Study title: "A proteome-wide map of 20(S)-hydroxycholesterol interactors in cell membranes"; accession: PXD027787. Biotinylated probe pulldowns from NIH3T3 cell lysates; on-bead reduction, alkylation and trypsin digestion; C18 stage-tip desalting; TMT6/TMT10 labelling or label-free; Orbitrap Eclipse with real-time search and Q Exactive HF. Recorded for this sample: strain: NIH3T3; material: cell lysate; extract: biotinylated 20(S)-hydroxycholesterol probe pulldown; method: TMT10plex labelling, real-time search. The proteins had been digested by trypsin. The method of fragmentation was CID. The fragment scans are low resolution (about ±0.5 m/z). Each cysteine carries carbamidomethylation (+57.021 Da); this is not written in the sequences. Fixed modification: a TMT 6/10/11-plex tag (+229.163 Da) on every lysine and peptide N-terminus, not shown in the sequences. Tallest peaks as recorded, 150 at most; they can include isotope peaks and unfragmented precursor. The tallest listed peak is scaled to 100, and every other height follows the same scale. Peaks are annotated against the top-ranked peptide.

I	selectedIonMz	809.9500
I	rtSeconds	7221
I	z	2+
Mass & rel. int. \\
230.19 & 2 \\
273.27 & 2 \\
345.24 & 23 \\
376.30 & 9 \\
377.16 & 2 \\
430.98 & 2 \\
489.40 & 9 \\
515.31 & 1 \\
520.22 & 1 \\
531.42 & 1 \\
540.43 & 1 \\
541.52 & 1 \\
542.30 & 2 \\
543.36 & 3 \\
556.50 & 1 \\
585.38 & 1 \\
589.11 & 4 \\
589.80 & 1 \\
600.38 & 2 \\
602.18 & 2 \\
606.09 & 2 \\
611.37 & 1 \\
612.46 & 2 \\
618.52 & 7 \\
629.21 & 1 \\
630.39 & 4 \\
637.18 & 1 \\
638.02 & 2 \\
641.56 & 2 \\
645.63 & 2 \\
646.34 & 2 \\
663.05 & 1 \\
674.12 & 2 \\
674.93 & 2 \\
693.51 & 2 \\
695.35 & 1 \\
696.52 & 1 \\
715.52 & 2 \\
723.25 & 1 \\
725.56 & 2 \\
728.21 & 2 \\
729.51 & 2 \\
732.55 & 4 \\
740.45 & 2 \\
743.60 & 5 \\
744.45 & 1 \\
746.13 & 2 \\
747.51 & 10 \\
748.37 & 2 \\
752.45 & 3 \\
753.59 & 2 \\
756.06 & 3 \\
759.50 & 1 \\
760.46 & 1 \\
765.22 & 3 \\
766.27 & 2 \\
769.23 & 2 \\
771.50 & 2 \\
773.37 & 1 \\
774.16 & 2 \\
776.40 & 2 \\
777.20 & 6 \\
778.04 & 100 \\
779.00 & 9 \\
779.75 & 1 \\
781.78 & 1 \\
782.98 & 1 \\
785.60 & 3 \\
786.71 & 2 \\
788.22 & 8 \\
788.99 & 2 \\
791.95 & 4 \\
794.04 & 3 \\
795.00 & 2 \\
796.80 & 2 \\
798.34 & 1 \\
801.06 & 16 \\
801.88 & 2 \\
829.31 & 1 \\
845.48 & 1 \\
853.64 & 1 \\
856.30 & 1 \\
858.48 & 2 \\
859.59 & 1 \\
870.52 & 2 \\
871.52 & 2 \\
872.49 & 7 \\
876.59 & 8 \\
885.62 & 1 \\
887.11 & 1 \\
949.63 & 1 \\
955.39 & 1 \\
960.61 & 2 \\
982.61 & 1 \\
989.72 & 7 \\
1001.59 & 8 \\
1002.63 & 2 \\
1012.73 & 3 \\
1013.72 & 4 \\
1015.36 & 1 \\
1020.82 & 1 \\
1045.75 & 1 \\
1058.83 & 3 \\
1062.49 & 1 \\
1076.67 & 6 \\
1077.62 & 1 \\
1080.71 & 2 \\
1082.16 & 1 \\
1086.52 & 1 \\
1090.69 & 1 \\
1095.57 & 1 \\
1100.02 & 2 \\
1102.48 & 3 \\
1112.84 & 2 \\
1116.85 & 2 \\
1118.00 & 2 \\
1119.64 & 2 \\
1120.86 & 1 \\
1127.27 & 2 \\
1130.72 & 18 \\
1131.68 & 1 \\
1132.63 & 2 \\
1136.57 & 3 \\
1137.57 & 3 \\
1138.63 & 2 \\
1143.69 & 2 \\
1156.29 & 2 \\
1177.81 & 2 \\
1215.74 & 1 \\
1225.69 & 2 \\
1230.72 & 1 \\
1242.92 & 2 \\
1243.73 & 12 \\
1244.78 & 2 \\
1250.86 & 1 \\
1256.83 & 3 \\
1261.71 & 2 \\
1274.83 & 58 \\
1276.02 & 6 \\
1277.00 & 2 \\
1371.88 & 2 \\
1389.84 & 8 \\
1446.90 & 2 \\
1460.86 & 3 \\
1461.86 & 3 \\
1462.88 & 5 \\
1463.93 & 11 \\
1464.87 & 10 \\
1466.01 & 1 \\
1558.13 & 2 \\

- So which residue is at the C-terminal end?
  Lysine, written K.

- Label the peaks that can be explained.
  y1 +K: 376.30
y2 +I: 489.40
y3 +E: 618.52
y4 +E: 747.51
y5 +E: 876.59
y6 +L: 989.72
y7 +S: 1076.67
y8 +T: 1177.81
y9 +P: 1274.83
y9 2+: 638.02
b1 +D: 345.24
b3 +PT: 543.36
b4 +S: 630.39
b5 +L: 743.60
b6 +E: 872.49
b7 +E: 1001.59
b8 +E: 1130.72
b9 +I: 1243.73
y5-H2O: 858.48
y9-H2O: 1256.83
precursor-H2O 2+: 801.06
y1 isotope: 377.16
b5 isotope: 744.45
y4 isotope: 748.37
b7 isotope: 1002.63
y7 isotope: 1077.62
b8 isotope: 1131.68
b9 isotope: 1244.78
y9 isotope: 1276.02

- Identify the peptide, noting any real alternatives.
  DPTSLEEEIK - high, 99%

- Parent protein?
  Glycerol-3-phosphate acyltransferase 4 (Gpat4, Q8K2C8), residues 84 to 93.

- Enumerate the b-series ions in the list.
  b1, b3, b4, b5, b6, b7, b8 and b9.

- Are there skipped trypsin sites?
  No missed cleavages.